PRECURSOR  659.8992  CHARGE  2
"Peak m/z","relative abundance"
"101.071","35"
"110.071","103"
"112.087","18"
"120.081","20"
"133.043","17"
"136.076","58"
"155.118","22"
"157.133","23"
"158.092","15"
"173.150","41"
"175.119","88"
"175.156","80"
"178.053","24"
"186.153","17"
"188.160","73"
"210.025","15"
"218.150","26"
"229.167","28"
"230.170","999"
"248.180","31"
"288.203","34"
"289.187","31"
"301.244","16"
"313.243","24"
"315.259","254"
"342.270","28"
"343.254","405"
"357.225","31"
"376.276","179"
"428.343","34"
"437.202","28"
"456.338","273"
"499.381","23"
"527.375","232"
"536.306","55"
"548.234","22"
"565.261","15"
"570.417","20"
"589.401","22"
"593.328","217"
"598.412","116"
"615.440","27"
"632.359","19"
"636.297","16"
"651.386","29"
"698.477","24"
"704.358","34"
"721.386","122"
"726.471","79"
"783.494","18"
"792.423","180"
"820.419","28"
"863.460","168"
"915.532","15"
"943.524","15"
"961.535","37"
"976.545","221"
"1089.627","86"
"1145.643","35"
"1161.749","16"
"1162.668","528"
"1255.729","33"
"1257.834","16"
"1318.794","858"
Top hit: (+229.16)-ILAAQGC(+57.02)K(+229.16), probability 99%
Modified residues: a TMT 6/10/11-plex tag on the N-terminus, carbamidomethylation on C7 and a TMT 6/10/11-plex tag on K8; Molecular formula: C52[13C]8H105N13[15N]2O15S; Theoretical neutral mass: 1317.7844 Da; Share of listed intensity explained: 72%; Bonds covered: 7 of 7; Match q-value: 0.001; From protein: Potassium-transporting ATPase alpha chain 1 (ATP4A, P20648); Location: 216-223; Observed mass: 1317.784 Da
Fragment annotation: imm Q = 101.071; imm C(cam) = 133.043; tag ion = 230.170; a1 = 315.259; b1 = 343.254; y1 = 376.276; a2 = 428.343; b2 = 456.338; a3 = 499.381; b3 = 527.375; y2 = 536.306; a4 = 570.417; y3 = 593.328; b4 = 598.412; parent-NH3++ = 651.386; a5 = 698.477; y4-NH3 = 704.358; y4 = 721.386; b5 = 726.471; b6 = 783.494; y5 = 792.423; y6 = 863.460; a7 = 915.532; b7 = 943.524; y7 = 976.545; parent = 1318.794

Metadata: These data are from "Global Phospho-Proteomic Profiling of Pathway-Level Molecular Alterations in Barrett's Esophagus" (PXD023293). Source species: Homo sapiens. Sample details: material: esophageal biopsy; multiplexed: Barrett's esophagus, paired adjacent normal and non-Barrett's control biopsies. The digest was prepared with trypsin. The measurements were made on Q Exactive HF-X. Peaks come from MaxQuant's processed lists, in which most multiply charged fragments are given as 1+.